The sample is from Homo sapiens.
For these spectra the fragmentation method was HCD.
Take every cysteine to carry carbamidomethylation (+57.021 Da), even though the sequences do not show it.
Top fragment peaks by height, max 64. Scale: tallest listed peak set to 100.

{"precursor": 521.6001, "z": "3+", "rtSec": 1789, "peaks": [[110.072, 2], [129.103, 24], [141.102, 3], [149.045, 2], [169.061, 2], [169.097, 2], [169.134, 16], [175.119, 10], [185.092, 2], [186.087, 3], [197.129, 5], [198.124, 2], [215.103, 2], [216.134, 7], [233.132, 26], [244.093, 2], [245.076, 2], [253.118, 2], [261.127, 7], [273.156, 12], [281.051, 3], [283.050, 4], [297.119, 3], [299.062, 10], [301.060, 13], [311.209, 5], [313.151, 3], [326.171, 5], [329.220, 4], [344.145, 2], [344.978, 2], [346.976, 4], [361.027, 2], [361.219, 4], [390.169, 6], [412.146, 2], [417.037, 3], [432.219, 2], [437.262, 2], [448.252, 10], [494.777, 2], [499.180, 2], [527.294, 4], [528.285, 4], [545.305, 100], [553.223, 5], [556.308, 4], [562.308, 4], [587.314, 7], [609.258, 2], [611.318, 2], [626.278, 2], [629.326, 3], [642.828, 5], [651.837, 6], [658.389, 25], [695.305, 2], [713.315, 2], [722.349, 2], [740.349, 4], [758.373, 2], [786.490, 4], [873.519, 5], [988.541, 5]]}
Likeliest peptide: M[Oxidation]LEGQDSKLPSSVR [99%]
PTMs: oxidation on M1; Calculated mass: 1561.7770 Da; Explained intensity: 66%; Backbone bonds with an ion: 10 of 13; From protein: WD repeat-containing protein 37 (WDR37, Q9Y2I8); Position in protein: 42-55
Peak labels: 175.119 is y1, 185.092 is int(PS), 186.087 is int(GQ), 197.129 is b2-CH4SO, 198.124 is int(SK-H2O), 216.134 is int(SK), 233.132 is a2, 244.093 is int(QD), 261.127 is b2, 273.156 is y5²⁺, 311.209 is int(SKL-H2O), 326.171 is b3-CH4SO, 329.220 is int(SKL), 361.219 is y3, 390.169 is b3, 437.262 is y8²⁺, 448.252 is y4, 494.777 is y9²⁺, 527.294 is y5-H2O, 545.305 is y5, 587.314 is y11²⁺, 626.278 is b6-CH4SO, 642.828 is y12-H2O²⁺, 651.837 is y12²⁺, 658.389 is y6, 713.315 is b7-CH4SO, 786.490 is y7, 873.519 is y8, 988.541 is y9